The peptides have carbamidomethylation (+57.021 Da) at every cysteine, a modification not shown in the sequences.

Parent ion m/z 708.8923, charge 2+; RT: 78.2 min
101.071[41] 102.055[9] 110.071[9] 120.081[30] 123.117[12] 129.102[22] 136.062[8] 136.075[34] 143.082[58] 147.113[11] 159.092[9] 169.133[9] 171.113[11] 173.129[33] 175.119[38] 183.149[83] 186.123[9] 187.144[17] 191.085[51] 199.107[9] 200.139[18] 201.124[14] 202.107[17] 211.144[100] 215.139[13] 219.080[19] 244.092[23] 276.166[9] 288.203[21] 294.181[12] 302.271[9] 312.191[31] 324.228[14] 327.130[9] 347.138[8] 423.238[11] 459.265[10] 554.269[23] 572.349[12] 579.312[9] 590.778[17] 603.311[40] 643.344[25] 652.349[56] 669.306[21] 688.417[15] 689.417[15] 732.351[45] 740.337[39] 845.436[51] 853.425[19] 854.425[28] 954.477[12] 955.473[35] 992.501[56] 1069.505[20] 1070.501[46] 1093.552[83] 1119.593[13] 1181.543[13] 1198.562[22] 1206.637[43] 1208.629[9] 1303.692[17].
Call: IPLTFLEGEELR 0.99
Modified residues: none
Calculated monoisotopic mass: 1415.7660 Da
Error: +2.8 ppm
Bonds covered: 9 of 11
Measured neutral mass: 1415.770 Da
Order taken from the database: G8-E10
Peaks accounted for: 175.119 y(1) +R; 288.203 y(2) +L; 603.311 y(5) +GEE; 732.351 y(6) +E; 845.436 y(7) +L; 992.501 y(8) +F; 1093.552 y(9) +T; 1206.637 y(10) +L; 1303.692 y(11) +P; 652.349 y(11)(2+); 211.144 b(2) +IP; 324.228 b(3) +L; 572.349 b(5) +TF; 643.344 y(11)-18(2+); 183.149 a(2); 187.144 int LT-28; 215.139 int LT; 294.181 int PLT-18; 312.191 int PLT; 102.055 imm(E); 120.081 imm(F)
Probably co-isolated: SMQDTLADMFTR (2+, m/z 708.32): 219.080 b(2); 276.166 y(2); 347.138 b(3); 423.238 y(3); 669.306 y(5); 740.337 y(6); 853.425 y(7); 954.477 y(8); 1069.505 y(9)

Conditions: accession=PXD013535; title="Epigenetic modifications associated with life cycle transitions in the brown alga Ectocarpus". Sample: Ectocarpus siliculosus. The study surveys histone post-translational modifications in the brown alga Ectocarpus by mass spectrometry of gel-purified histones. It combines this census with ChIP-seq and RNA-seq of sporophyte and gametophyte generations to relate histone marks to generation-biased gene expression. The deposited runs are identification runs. Sample details: strain: Ec32; material: histones from isolated nuclei; extract: acid-extracted histones, SDS-PAGE gel band, protease digest. Proteolytic enzyme: trypsin. Acquired on Q Exactive HF-X with HCD.